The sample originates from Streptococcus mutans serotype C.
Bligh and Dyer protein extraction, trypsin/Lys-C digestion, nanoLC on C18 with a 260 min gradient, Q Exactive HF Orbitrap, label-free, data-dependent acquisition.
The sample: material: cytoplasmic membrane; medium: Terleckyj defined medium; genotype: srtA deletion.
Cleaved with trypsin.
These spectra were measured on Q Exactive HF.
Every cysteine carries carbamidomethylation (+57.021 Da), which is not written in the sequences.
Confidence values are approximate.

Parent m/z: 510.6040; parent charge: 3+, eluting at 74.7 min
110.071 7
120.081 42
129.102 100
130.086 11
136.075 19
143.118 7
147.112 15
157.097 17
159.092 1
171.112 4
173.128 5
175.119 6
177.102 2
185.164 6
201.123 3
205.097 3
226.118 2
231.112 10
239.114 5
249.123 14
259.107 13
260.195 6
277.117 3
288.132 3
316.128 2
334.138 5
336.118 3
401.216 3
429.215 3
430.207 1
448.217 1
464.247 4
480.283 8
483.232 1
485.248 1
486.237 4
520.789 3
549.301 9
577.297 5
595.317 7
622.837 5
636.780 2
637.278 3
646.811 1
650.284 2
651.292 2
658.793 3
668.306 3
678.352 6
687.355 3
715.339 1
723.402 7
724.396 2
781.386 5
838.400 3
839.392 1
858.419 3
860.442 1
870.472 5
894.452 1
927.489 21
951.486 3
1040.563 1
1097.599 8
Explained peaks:
  147.112 y1
  260.195 y2
  480.283 y4
  723.402 y6
  870.472 y7
  927.489 y8
  464.247 y8^2+
  1040.563 y9
  520.789 y9^2+
  1097.599 y10
  549.301 y10^2+
  622.837 y11^2+
  687.355 y12^2+
  157.097 b2
  130.086 y1-NH3
  577.297 y5-H2O
  678.352 y12-H2O^2+
  129.102 a2
  143.118 int GL-CO
  171.112 int GL
  177.102 int FG-CO
  205.097 int FG
  249.123 int EF-CO
  259.107 int EF-H2O
  277.117 int EF
  316.128 int EFG-H2O
  334.138 int EFG
  336.118 int DGY
  448.217 int GFKD
  120.081 imm. F
  136.075 imm. Y
Peptide: GVEFGLGFKDGYLK [99%]
Formula: C73H108N16O20; Mass error: -1.6 ppm; Backbone bonds with an ion: 10 of 13; From protein: Chorismate synthase (aroC, Q8DUW1); Taxon: Streptococcus mutans